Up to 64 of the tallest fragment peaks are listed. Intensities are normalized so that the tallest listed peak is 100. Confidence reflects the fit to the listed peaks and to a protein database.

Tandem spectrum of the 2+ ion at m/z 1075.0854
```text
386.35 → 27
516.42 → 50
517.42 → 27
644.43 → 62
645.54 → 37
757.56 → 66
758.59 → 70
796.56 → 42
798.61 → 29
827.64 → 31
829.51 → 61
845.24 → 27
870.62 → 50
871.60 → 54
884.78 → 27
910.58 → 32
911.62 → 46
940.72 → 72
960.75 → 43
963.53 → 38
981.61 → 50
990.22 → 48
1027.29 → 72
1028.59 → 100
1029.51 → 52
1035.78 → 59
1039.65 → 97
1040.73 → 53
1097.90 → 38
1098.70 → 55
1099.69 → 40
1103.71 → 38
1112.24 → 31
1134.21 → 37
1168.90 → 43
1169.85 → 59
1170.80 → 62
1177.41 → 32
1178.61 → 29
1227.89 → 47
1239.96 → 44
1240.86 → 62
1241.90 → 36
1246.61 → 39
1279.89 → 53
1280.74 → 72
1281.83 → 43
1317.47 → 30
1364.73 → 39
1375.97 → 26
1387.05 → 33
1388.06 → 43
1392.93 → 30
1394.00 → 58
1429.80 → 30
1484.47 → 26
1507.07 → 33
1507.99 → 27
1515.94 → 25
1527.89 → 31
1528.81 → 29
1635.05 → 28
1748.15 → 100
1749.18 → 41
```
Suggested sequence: [Acetyl]-YQSTLQFAANLLLQIQQK (very low)
Explained peaks: 516.42 y4 | 644.43 y5 | 757.56 y6 | 870.62 y7 | 1097.90 y9 | 1168.90 y10 | 1239.96 y11 | 1387.05 y12 | 910.58 b7 | 981.61 b8 | 1392.93 b12 | 386.35 y3-NH3 | 963.53 b8-H2O

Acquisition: Sample source (organism): Arabidopsis thaliana. enzyme=trypsin. The measurements were made on LTQ Orbitrap Velos. Fragment tolerance: 0.5 m/z.